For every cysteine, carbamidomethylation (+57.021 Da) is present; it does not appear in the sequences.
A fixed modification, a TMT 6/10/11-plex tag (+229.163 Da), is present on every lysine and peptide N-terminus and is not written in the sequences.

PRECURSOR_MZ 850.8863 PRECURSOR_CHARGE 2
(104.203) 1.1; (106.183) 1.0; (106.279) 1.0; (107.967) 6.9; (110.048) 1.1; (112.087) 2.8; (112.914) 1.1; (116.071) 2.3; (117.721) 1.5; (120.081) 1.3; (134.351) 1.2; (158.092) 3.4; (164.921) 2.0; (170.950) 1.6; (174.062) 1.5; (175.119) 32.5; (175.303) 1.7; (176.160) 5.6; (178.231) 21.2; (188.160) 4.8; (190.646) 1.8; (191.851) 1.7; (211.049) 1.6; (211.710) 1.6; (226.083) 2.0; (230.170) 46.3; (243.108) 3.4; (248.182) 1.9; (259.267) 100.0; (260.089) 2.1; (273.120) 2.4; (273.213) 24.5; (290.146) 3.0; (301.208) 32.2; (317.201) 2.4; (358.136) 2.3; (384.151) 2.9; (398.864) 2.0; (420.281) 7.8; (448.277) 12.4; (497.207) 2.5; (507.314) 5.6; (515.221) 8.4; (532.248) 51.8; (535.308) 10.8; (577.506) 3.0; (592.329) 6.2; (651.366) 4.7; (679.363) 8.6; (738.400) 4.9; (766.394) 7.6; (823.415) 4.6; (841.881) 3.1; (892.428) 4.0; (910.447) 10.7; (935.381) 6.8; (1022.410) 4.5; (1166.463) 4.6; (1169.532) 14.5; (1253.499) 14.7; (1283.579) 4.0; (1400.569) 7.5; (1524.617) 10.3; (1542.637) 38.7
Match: AFSGSSGSSGDNQDR
ID confidence: 99%
Could also be: none in contention
PTMs: only the fixed ones
Theoretical neutral mass: 1699.7601 Da
Explained intensity: 62%
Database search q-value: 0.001
Protein match: Uncharacterized protein YhcM (yhcM, P54597)
Position in protein: 63-77
Taxon: Bacillus subtilis
Peak assignments: 175.119 = y1, 290.146 = y2, 532.248 = y4, 935.381 = y9, 1022.410 = y10, 1166.463 = y12, 1253.499 = y13, 1400.569 = y14, 301.208 = b1, 448.277 = b2, 535.308 = b3, 592.329 = b4, 679.363 = b5, 766.394 = b6, 823.415 = b7, 910.447 = b8, 1169.532 = b11, 1283.579 = b12, 158.092 = y1-NH3, 273.120 = y2-NH3, 515.221 = y4-NH3, 892.428 = b8-H2O, 273.213 = a1, 420.281 = a2, 507.314 = a3, 651.366 = a5, 738.400 = a6, 841.881 = parent-H2O(2+), 243.108 = internal-NQ, 260.089 = internal-SGD, 358.136 = internal-DNQ, 112.087 = imm R-NH3, 120.081 = imm F, 230.170 = intact tag

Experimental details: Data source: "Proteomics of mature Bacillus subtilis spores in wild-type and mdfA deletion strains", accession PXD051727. The sample was sourced from Bacillus subtilis PY79. Conditions of this sample: strain: PY79; material: mature spores; extract: high pH reversed-phase peptide fraction; fraction: 2. The sample was digested using trypsin. Instrument for these spectra: Orbitrap Fusion.